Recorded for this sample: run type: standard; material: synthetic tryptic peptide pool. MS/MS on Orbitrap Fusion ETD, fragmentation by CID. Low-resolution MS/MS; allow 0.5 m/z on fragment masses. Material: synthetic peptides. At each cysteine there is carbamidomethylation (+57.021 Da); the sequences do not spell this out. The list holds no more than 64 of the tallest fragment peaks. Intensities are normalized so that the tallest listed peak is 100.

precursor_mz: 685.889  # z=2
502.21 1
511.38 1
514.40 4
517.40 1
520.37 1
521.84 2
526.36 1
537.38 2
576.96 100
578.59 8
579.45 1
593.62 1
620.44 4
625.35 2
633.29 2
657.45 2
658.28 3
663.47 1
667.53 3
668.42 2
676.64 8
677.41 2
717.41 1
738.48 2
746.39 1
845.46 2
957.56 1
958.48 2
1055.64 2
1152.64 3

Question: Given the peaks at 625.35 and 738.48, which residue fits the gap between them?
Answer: The residue mass of leucine or isoleucine (L/I) is 113.08, which matches the gap of 113.13.

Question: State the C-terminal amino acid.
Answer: L/I, leucine or isoleucine.

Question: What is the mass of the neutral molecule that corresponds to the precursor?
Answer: 1369.763 Da. Working: subtract the proton mass 1.00728 from the m/z, then multiply by 2.

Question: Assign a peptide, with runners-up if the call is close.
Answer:
1. FAPPLVIKEDEL (0.99)

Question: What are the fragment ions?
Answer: y10++ at 576.96 | precursor-H2O++ at 676.64 | b11++ at 620.44 | y10+ at 1152.64 | y9+ at 1055.64 | b7+ at 738.48 | y5+ at 633.29 | b6+ at 625.35

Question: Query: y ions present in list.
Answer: y5, y9 and y10.

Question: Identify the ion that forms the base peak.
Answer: Ion y10++ is the peak at m/z 576.96: the last 10 residues (PPLVIKEDEL), charge 2+.

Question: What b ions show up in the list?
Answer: b6, b7 and b11.